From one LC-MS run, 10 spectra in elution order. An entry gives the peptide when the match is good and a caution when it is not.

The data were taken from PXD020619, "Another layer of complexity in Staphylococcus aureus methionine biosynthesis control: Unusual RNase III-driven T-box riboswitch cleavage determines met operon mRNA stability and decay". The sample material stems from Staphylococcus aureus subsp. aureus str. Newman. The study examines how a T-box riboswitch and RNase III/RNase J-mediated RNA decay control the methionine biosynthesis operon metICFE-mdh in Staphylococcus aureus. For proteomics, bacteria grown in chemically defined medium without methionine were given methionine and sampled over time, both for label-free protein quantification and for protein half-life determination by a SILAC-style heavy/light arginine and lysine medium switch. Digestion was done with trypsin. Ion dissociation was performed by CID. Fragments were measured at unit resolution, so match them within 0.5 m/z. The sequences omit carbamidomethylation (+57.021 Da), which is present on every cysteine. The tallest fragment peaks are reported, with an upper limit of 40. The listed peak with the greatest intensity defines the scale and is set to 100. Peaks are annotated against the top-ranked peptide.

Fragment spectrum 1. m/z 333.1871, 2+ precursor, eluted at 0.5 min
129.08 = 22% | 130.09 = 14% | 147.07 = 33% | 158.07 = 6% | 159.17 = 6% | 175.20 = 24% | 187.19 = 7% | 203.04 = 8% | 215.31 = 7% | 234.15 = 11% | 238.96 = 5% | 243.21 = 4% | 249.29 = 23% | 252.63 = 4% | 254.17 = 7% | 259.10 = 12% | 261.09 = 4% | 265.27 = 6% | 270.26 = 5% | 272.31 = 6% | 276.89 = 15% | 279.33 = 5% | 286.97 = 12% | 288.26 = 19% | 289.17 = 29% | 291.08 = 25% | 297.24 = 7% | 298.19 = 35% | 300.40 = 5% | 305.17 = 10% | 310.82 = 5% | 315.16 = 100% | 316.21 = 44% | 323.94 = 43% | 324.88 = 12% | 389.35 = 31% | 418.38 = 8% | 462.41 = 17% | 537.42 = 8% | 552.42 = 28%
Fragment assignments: no assignments
Best candidate: no reliable match

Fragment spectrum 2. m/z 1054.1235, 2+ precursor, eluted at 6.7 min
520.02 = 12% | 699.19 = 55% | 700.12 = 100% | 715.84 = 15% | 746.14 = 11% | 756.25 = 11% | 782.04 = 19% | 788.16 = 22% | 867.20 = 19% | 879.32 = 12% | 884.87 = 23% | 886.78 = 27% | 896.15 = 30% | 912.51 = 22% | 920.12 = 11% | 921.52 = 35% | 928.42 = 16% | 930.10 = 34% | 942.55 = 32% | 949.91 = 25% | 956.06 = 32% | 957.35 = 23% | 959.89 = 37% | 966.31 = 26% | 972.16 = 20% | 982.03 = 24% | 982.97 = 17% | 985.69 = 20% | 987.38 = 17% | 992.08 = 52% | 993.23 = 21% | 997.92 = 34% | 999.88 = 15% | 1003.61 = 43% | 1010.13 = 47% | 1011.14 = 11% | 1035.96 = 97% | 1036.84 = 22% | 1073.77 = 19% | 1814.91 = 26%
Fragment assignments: no assignments
Best candidate: no confident match

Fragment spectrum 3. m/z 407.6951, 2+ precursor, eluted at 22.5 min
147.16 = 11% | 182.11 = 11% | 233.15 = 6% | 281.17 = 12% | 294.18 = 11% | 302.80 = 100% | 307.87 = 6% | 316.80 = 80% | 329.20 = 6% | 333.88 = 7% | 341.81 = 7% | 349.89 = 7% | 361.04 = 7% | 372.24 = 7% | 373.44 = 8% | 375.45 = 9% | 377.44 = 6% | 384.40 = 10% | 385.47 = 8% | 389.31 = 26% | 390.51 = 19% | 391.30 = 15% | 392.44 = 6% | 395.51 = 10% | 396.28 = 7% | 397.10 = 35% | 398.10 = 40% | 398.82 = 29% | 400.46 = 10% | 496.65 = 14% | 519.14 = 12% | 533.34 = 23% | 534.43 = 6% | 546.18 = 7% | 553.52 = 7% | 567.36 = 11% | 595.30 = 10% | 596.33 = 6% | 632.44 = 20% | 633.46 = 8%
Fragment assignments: no assignments
Best candidate: not identified

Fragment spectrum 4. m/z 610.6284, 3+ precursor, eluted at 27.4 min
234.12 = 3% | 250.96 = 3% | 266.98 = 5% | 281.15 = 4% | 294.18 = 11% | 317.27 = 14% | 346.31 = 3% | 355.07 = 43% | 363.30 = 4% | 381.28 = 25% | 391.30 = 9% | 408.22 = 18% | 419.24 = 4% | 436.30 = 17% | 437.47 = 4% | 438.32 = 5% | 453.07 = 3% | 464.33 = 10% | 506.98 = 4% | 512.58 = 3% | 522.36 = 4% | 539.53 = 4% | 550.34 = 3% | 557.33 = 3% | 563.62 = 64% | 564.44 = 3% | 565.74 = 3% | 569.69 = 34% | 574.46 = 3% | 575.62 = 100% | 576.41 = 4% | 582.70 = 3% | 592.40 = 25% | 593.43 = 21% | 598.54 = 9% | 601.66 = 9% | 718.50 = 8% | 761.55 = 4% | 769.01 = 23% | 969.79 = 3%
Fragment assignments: no assignments
Best candidate: unidentified

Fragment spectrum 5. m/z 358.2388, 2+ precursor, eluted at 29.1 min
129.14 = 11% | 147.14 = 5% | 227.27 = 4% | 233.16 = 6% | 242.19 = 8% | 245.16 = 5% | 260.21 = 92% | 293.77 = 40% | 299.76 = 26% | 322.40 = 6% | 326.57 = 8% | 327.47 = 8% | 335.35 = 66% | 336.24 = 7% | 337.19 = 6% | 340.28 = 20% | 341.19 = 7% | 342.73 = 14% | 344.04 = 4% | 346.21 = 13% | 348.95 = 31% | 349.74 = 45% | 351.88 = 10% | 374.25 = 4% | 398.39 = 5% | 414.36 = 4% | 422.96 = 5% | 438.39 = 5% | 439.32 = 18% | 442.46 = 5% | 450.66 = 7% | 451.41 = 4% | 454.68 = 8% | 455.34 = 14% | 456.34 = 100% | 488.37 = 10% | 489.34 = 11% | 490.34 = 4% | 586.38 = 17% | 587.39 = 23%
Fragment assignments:
* 147.14 = y1
* 260.21 = y2
* 587.39 = y5
* 242.19 = b3
* 456.34 = b5
* 438.39 = b5-H2O
* 129.14 = b2 or y1-H2O
* 348.95 = prec-H2O^2+
Best candidate: AGLTILK
Estimated confidence: likely, 80%
Alternative assignments: none

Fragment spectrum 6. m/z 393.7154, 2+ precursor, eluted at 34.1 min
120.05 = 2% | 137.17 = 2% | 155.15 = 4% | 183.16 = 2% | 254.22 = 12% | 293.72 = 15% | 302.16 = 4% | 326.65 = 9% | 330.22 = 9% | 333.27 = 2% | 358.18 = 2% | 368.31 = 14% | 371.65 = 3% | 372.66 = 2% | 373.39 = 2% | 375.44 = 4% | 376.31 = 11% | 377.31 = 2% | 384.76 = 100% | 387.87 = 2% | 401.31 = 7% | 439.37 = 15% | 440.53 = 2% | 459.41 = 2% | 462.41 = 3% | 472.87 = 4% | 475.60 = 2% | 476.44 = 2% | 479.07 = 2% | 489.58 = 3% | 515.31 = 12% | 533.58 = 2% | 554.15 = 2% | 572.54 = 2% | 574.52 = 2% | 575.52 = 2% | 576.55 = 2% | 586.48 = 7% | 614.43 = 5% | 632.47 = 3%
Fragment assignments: no assignments
Best candidate: no confident match

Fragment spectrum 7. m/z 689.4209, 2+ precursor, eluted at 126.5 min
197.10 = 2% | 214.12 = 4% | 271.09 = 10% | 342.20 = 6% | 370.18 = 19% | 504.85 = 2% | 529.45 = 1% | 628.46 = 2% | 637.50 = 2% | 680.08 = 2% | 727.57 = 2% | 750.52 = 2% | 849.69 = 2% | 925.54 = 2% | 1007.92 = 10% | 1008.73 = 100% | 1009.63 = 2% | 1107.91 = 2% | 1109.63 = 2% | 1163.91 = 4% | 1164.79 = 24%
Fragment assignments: no assignments
Best candidate: no peptide assigned

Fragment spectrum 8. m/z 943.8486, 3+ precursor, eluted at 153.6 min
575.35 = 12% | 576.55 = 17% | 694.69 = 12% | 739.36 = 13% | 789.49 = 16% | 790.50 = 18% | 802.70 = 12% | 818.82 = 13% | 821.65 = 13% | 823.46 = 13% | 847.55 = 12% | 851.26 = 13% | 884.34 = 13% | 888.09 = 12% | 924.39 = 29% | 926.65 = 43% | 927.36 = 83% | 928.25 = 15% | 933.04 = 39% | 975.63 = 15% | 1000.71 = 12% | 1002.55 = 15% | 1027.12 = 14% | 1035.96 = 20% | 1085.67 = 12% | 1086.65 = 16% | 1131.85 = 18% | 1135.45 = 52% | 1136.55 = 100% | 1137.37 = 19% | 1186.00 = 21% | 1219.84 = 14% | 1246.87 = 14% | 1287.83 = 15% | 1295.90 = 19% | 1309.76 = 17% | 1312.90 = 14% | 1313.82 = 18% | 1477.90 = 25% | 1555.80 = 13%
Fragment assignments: no assignments
Best candidate: no reliable match

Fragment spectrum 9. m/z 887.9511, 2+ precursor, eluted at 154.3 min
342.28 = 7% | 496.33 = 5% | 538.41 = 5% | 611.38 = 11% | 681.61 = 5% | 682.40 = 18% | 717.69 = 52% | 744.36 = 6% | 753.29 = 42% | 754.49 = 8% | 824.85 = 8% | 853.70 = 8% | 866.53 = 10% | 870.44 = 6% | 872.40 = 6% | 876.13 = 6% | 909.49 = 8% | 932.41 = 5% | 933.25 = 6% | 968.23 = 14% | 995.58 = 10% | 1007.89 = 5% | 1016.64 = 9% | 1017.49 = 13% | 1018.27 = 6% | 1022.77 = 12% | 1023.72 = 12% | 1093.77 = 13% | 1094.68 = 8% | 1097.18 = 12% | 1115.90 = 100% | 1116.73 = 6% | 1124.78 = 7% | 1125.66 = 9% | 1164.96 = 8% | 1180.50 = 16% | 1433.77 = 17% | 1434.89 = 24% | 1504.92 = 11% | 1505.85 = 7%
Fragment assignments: no assignments
Best candidate: none found

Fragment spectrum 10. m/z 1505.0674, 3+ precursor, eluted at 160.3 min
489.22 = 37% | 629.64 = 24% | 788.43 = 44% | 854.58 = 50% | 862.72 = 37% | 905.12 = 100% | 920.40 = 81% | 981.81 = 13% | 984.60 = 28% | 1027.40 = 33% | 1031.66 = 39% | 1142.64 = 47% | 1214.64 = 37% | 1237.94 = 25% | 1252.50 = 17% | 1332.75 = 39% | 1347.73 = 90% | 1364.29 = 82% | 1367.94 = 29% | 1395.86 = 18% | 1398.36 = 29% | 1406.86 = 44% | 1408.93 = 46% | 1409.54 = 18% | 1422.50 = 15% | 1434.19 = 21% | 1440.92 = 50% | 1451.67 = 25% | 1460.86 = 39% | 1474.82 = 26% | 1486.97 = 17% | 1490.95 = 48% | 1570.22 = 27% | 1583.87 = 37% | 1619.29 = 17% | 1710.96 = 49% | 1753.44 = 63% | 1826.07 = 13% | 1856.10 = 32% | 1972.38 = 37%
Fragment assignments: no assignments
Best candidate: none found